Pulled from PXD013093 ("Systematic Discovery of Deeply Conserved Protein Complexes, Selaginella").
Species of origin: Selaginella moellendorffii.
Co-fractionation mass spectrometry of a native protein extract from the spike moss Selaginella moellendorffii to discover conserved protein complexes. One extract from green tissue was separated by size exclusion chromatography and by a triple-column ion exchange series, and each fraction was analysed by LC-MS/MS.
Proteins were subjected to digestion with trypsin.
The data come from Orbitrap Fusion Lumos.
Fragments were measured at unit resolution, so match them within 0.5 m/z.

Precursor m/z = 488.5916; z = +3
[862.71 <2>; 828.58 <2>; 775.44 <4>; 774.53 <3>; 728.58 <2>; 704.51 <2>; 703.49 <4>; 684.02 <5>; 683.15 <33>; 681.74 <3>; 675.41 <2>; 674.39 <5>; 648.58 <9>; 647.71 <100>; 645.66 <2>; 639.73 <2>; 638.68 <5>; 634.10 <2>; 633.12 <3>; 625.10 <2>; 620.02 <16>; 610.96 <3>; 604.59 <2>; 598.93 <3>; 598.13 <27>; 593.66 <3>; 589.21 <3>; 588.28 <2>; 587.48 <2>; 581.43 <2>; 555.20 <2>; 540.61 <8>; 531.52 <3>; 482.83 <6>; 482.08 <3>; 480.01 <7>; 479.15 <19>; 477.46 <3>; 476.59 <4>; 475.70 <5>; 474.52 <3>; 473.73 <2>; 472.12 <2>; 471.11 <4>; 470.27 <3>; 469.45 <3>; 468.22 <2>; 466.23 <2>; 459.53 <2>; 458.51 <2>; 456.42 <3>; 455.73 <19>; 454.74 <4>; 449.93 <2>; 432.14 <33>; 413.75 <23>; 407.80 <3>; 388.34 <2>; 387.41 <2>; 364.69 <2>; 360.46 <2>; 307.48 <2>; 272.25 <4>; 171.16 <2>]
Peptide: VAVDDHVDNVKPR (99%)
Theoretical neutral mass: 1462.7528 Da | Precursor error: +0.1 ppm | Share of listed intensity explained: 52% | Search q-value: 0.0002 | Neutral mass: 1462.753 Da | Order taken from the database: D5-V7, D8-K11, P12-R13
Fragment annotation:
272.25  y2
364.69  y6^2
540.61  y9^2
598.13  y10^2
647.71  y11^2
432.14  y11^3
683.15  y12^2
455.73  y12^3
171.16  b2